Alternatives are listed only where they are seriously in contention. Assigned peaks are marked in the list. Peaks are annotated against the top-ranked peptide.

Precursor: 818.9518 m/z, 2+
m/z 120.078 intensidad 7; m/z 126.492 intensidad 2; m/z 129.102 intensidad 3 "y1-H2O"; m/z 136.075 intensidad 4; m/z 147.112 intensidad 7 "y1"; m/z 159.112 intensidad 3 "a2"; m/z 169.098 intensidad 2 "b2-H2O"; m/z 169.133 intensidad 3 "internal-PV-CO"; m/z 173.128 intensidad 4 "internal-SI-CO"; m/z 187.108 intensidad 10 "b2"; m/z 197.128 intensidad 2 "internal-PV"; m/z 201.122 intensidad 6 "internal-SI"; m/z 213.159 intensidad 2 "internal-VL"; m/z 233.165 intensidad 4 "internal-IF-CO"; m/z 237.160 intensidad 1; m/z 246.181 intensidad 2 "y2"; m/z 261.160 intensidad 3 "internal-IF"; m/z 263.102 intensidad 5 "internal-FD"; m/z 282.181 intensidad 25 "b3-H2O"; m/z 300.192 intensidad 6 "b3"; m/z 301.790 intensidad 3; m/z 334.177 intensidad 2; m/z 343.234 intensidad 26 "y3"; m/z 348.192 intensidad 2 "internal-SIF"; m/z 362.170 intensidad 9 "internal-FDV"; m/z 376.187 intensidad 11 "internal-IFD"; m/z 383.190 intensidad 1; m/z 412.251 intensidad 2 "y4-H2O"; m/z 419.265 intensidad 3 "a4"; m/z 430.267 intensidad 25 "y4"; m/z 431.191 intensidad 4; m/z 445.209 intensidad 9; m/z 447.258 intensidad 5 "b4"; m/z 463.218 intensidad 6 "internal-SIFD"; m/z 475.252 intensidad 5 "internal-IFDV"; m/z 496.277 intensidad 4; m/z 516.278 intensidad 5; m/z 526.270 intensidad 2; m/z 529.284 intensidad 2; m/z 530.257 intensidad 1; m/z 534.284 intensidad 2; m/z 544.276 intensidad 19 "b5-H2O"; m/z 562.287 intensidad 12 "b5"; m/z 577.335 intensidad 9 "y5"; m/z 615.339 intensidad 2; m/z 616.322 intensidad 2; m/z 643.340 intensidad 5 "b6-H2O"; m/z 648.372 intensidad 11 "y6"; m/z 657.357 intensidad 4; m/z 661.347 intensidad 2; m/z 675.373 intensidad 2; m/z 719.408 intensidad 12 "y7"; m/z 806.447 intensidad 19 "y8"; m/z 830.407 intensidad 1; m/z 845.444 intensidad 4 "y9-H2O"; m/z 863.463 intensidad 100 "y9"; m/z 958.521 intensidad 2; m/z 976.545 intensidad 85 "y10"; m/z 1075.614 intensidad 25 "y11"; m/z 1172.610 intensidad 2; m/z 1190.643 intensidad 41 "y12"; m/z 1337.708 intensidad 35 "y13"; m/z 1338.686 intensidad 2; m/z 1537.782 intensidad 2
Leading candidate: VSIFDVLGSAAFSPVK
Confidence: firm
Chemical formula: C77H121N17O22
Calculated monoisotopic mass: 1635.8872 Da
Precursor error: +1.1 ppm
Matched intensity: 89%
Backbone bonds with an ion: 14 of 15
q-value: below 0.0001
Taxon: Sordaria macrospora
Observed mass: 1635.889 Da
Order not shown by the fragments: V1-S2

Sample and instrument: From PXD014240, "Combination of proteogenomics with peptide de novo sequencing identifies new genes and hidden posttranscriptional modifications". The sample under study is from Sordaria macrospora. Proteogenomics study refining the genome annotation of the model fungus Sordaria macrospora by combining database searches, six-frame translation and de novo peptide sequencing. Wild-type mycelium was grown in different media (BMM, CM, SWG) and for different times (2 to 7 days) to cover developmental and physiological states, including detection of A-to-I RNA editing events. Experimental condition: strain: R19027 (wild type); genotype: wild type; genome: PRJNA391581; material: mycelium; time: 7 days; medium: BMM liquid medium; method: trypsin digestion, pH 8. Proteins were proteolysed with trypsin.